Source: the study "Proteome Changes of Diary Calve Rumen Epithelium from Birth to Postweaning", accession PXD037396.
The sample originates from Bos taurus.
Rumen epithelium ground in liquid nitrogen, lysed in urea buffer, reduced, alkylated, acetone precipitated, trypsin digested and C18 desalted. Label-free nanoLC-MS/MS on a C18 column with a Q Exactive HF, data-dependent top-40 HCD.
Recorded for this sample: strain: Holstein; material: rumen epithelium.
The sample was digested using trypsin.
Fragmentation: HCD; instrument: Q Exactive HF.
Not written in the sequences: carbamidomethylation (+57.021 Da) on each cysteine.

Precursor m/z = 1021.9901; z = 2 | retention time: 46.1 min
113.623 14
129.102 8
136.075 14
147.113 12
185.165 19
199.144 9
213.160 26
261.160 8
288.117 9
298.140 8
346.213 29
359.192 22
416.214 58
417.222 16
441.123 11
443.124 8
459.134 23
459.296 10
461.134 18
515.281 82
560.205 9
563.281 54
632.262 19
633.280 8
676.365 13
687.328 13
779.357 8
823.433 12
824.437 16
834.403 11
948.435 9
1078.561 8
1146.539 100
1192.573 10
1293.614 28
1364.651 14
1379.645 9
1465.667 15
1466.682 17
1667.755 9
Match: VLYSSEAFPTNFGDPEAAK
Certainty: secure, 99%
Competing matches: -
Mods: none; Formula: C93H135N21O31; Theoretical neutral mass: 2041.9633 Da; Organism: Bos taurus; Order taken from the database: V1-L2, S4-E6, P9-T10, G13-D14, P15-A18
Assignments: 1146.539: y11 | 515.281: y5 | 1293.614: y12 | 213.160: b2 | 185.165: a2 | 136.075: Y immonium | 1364.651: y13 | 687.328: y7 | 147.113: y1 | 834.403: y8 | 1667.755: y16 | 288.117: int(SEA) | 948.435: y9 | 298.140: int(PEA) | 129.102: y1-18